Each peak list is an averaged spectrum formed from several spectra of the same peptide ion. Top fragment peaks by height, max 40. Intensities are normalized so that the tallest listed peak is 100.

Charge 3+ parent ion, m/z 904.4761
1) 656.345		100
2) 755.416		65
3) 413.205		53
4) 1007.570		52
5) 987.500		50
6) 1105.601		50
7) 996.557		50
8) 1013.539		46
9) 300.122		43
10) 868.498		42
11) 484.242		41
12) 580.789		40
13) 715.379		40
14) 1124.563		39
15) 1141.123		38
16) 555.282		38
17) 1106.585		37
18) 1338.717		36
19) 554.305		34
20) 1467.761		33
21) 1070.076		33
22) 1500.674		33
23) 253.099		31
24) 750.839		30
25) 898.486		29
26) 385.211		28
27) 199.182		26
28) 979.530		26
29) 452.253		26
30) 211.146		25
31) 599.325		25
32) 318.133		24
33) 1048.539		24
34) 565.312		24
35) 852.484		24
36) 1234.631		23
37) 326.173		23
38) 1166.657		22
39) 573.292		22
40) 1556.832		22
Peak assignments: b3-H2O (300.12); b3 (318.13); b4-H2O (413.21); y4 (452.25); b5-H2O (484.24); b6-H2O (555.28); b6 (573.29); y5 (599.33); y6 (656.35); y7 (755.42); y8 (868.50); y17++ (898.49); y9-NH3 (979.53); y9 (996.56); y19++ (1013.54); b21-NH3++ (1048.54); y20++ (1070.08); y21++ (1105.60); y22++ (1141.12); y11 (1166.66); y13 (1338.72); y14 (1467.76)
Call: ESTLAAITESLKEGDAVQLVGFGTFK
Est. probability: 99%
Modified residues: none; Formula: C121H195N29O41; Backbone bonds with an ion: 15 of 25; From protein: DNA-binding protein HU-alpha (hupA, P0ACF0); Organism: Escherichia coli

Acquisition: Species sampled: Escherichia coli. Method used for fragmentation: HCD.